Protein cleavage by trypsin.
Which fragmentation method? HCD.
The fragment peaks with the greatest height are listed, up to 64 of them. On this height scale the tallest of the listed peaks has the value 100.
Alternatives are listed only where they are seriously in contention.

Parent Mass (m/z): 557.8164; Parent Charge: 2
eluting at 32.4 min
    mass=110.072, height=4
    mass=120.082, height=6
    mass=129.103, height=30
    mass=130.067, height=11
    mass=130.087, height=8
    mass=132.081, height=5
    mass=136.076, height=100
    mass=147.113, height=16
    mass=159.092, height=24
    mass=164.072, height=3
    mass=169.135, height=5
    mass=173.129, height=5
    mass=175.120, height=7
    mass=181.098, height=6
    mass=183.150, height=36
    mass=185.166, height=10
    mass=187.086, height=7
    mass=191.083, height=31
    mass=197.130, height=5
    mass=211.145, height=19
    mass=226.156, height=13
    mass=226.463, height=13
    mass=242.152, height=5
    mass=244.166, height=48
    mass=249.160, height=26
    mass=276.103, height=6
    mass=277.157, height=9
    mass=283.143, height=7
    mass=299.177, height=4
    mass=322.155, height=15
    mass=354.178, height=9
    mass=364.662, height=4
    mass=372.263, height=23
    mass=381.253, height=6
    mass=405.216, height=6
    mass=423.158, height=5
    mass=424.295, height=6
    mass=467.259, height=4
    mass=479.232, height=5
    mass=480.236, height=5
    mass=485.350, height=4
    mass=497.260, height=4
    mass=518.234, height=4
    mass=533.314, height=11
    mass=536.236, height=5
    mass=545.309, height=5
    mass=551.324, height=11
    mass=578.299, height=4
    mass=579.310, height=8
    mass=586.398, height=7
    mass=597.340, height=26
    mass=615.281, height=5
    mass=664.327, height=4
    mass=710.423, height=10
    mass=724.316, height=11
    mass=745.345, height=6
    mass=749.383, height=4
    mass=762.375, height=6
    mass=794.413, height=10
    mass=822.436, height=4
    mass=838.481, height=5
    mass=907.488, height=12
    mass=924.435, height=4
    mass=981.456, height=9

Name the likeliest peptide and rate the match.
YLQLPANAPK
Conf.: confident

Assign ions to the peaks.
129.103 y1-18; 130.087 y1-17; 136.076 immonium Y; 147.113 y1; 226.156 y2-18; 244.166 y2; 249.160 a2; 277.157 b2; 283.143 int. PAN; 354.178 int. PANA; 405.216 b3; 597.340 y6; 710.423 y7; 838.481 y8